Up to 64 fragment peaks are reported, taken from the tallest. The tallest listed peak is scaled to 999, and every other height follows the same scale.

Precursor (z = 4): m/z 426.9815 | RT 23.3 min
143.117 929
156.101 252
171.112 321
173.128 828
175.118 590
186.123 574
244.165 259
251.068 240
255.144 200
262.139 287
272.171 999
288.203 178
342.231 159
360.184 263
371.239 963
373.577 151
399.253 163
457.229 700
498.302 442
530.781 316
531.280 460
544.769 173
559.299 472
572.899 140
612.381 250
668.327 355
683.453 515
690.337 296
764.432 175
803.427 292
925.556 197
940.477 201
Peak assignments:
ion	m/z
y1 +R	175.118
y2 +P	272.171
y3 +V	371.239
y3++	186.123
y5 +MG	559.299
y6 +M	690.337
y7 +L	803.427
y8 +H	940.477
b2 +AV	171.112
y2-NH3	255.144
a2	143.117
Peptide call: AVSLEKHHLMMGVPR
Probability: 99%
Intensity explained: 47%; Backbone bonds with an ion: 8 of 14; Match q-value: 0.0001; Taxon: Mycolicibacterium smegmatis; Observed mass: 1703.897 Da

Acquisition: The biological material was derived from Mycolicibacterium smegmatis. Conditions of this sample: material: cells; genotype: ApeB-FLAG; treatment: anhydrotetracycline induction; dose: 10 ng/mL anhydrotetracycline; time: stationary phase (24 h); medium: Middlebrook 7H9 with 0.2% glycerol and 0.05% Tween 80; extract: anti-FLAG immunoprecipitation eluate. Digestion enzyme: trypsin. Peptides were fragmented with HCD and the spectra were recorded on Orbitrap Fusion Lumos.